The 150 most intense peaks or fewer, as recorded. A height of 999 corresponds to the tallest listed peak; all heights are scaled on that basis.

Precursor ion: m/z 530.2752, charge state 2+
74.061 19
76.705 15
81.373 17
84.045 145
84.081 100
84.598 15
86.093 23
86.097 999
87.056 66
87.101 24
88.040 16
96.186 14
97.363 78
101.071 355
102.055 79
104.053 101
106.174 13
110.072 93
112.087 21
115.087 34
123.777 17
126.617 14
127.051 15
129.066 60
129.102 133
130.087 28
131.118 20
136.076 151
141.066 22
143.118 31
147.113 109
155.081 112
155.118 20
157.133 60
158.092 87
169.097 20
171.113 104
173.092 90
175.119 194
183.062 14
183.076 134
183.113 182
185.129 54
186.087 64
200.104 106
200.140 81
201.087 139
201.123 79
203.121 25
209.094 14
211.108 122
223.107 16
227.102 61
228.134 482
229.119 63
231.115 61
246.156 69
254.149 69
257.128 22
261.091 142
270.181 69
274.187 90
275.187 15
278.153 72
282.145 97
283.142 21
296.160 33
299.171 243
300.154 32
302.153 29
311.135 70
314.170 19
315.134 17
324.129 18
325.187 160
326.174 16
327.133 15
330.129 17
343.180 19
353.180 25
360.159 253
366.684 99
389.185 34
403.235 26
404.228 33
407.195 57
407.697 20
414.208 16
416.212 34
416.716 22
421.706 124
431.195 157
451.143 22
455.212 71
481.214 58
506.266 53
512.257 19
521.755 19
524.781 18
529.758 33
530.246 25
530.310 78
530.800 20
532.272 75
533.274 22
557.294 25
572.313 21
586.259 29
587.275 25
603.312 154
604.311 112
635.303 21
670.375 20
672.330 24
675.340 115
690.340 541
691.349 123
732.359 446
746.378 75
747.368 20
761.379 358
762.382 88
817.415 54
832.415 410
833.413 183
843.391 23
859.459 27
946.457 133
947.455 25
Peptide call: LNAASAEEVR
ID confidence: 99%
Other candidates: none in contention
Modified residues: none
Molecular formula: C43H74N14O17
Mass error: +0.2 ppm
Explained intensity: 51%
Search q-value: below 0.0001
Protein: Transcriptional regulator, MarR family (Pden_4525, A1BAP5)
Protein positions: 116-125
Residues whose order the peaks leave open: none
Labelled peaks:
immonium E-H2O	84.045
immonium L/I	86.097
immonium N	87.056
immonium L/I 13C	87.101
immonium E	102.055
immonium R-NH3	112.087
y1-NH3	158.092
internal AE-CO	173.092
y1	175.119
internal AE-H2O	183.076
internal NA	186.087
a2	200.140
internal AE	201.087
internal EV-CO	201.123
b2-NH3	211.108
b2	228.134
internal EV	229.119
y2	274.187
b3-NH3	282.145
b3	299.171
internal AEE	330.129
b4-NH3	353.180
y4	532.272
y4 13C	533.274
y5	603.312
y5 13C	604.311
y6-H2O	672.330
y6	690.340
y6 13C	691.349
y7	761.379
y7 13C	762.382
y8	832.415
y8 13C	833.413
y9	946.457
y9 13C	947.455

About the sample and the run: Taxonomy: Paracoccus denitrificans SD1. The sample: material: cells. Digestion enzyme: trypsin. Acquisition: HCD on Orbitrap Exploris 480.